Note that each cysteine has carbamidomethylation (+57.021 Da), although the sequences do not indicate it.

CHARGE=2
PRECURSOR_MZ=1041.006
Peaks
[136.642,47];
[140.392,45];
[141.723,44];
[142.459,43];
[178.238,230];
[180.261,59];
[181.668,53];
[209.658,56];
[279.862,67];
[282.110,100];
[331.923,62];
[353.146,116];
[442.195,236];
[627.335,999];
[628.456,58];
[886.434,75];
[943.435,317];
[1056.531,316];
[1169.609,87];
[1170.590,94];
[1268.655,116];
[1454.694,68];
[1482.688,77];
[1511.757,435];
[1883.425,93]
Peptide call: DPSAAQGGEVILGGSDPAHFR 0.90
Modified residues: none
Share of listed intensity explained: 74%
Bonds covered: 8 of 20
Taxon: Trichoplusia ni
Observed mass: 2079.997 Da
Assignments:
ion	m/z
y5	627.34
y8 +GSD	886.43
y9 +G	943.44
y10 +L	1056.53
y11 +I	1169.61
y12 +V	1268.66
y15 +GGE	1511.76
b5	442.20
b16	1454.69
b3-H2O	282.11
b4-H2O	353.15

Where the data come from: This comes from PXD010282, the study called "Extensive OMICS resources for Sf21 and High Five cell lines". The study's record names Spodoptera frugiperda and Trichoplusia ni. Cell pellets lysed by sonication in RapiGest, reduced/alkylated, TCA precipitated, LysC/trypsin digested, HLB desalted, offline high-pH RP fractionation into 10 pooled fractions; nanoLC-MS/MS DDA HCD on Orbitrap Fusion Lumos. The sample: strain: High Five; material: cells; extract: tryptic peptides, high pH reversed-phase prefractionated; method: MaxQuant Andromeda peak list, HCD FTMS. The digest was prepared with trypsin. The software merged each recognised isotope cluster into one peak at charge 1.